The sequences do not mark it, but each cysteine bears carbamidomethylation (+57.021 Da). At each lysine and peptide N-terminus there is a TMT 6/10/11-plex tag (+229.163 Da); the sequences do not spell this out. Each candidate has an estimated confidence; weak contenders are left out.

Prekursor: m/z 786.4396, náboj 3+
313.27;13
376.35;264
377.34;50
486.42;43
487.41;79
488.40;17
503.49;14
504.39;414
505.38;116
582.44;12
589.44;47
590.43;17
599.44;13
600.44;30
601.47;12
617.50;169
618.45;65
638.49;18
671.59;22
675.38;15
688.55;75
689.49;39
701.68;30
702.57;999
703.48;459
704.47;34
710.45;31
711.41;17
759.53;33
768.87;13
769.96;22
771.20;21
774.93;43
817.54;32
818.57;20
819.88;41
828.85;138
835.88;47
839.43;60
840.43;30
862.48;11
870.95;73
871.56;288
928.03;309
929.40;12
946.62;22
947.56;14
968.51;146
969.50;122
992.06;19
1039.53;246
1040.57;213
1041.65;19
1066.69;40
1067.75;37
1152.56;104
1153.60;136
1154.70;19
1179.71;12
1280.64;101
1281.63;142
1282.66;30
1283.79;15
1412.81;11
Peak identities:
ion	m/z
y1+	376.35
y2-H2O+	486.42
y2-NH3+	487.41
y2-NH3+ isotope	488.40
y2+	504.39
y2+ isotope	505.38
b3+	589.44
b3+ isotope	590.43
y3-NH3+	600.44
y3-NH3+ isotope	601.47
y3+	617.50
y3+ isotope	618.45
y4-NH3+	671.59
y4+	688.55
y4+ isotope	689.49
b4+	702.57
b4+ isotope	703.48
y5+	817.54
y5+ isotope	818.57
y13++	828.85
b14++	870.95
y6+	946.62
y6+ isotope	947.56
b8+	1066.69
Best match: M(+15.99)LVIPPGLSEEEEALQK
Conf.: confident
Other contenders: nothing close
Formula: C99[13C]8H179N21[15N]2O33S; Monoisotopic mass: 2356.2965 Da; Cleavages seen: 9 of 16; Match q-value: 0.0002; Taxon: Homo sapiens; Measured neutral mass: 2356.297 Da; Residues the ladder does not order: M1-V3, P5-L8, S9-E11

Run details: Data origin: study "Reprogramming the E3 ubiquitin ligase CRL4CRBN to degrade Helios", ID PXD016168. The sample was obtained from Homo sapiens. The sample: run type: fraction series; strain: Jurkat; material: cells; health: T-cell acute lymphoblastic leukemia cell line; time: 4 hours; tmt channels: vehicle (DMSO) x3, ALV1 1 µM, ALV2 1 µM; fraction: 24. Digested with trypsin. Instrument and fragmentation method: Orbitrap Fusion Lumos, CID. Fragments were measured at unit resolution, so match them within 0.5 m/z.